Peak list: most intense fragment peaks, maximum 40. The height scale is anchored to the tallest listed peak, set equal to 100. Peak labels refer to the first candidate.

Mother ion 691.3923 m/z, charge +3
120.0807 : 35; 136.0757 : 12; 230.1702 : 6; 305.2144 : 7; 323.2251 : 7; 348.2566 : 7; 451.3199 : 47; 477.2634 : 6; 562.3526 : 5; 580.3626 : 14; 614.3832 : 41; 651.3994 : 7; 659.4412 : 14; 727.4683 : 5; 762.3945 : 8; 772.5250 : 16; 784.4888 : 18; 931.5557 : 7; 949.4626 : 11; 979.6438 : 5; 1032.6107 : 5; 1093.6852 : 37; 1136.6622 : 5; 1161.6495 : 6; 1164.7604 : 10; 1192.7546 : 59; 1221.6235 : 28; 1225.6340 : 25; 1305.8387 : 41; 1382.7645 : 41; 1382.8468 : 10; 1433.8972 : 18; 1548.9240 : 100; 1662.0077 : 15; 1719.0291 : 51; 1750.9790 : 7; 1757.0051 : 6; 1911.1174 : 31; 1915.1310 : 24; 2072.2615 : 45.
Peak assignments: y1 +K[TMTpro] 451.32, y2 +E 580.36, y3 +A 651.40, b3 +[TMTpro]-LIQ 659.44, b4 +L 772.53, b6 +ME 1032.61, b7 +E 1161.65, y2-18 562.35, y10-18^2 762.39, tag ion 305.21
Likeliest peptide: [TMTpro]-LIQLMEEIM[Oxidation]AEK[TMTpro]
Confidence: 90%
Mods: a TMTpro tag on the N-terminus, oxidation on M9 and a TMTpro tag on K12
Elemental formula: C79[13C]14H160N16[15N]4O27S2
Calculated mass: 2071.1554 Da
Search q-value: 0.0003
From protein: RNA helicase (Ddx17, A6HSS3)
Species: Rattus norvegicus

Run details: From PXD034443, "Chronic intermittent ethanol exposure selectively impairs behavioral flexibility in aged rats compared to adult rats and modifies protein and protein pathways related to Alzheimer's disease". Species: Rattus norvegicus. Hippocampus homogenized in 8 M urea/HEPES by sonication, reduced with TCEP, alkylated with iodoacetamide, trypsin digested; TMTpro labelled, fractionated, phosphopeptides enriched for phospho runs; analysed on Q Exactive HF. The protease here was trypsin. Which instrument? Q Exactive HF.